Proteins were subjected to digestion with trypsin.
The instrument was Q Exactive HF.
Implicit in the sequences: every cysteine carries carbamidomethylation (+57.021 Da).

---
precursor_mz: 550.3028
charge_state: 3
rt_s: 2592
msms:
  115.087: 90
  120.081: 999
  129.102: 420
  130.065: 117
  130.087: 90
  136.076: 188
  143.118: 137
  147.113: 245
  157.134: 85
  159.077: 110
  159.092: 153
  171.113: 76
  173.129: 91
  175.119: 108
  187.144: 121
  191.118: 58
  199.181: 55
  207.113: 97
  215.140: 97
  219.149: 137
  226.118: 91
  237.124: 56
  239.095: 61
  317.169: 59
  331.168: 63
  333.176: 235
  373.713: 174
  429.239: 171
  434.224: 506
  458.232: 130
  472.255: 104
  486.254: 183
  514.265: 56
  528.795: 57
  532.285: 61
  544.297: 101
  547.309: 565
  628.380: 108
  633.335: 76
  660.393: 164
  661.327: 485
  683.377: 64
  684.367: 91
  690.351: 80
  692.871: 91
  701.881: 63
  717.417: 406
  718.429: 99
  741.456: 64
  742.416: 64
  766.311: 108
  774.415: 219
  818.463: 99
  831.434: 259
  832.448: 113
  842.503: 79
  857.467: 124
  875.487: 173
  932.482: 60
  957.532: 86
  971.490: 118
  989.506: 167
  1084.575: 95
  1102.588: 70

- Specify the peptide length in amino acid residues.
  Residues: 15.

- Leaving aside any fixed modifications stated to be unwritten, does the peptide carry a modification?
  No reportable modification.

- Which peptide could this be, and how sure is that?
  FVREELGTGLLTGEK, high, 99%

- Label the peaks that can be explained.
  120.081 (Imm-F); 129.102 (y1-H2O); 130.087 (y1-NH3); 143.118 (internal-LG-CO); 147.113 (y1); 159.077 (internal-GT); 171.113 (internal-LG); 187.144 (internal-LT-CO); 215.140 (internal-LT); 219.149 (a2); 331.168 (b5^2); 333.176 (y3); 429.239 (y9-H2O^2); 434.224 (y4); 458.232 (b8-NH3^2); 486.254 (b9-H2O^2); 514.265 (internal-VREE); 532.285 (b4); 544.297 (precursor-H2O^3); 547.309 (y5); 633.335 (a5); 660.393 (y6); 661.327 (b5); 692.871 (y13-H2O^2); 701.881 (y13^2); 717.417 (y7); 742.416 (y14-H2O^2); 774.415 (b6); 818.463 (y8); 831.434 (b7); 857.467 (y9-H2O); 875.487 (y9); 932.482 (b8); 971.490 (b9-H2O); 989.506 (b9); 1084.575 (b10-H2O); 1102.588 (b10)
Further peaks fit a co-eluting peptide: FSTGNWDTLEVRPK/3 at m/z 550.61, with 628.380 (y5); 741.456 (y6); 842.503 (y7); 957.532 (y8)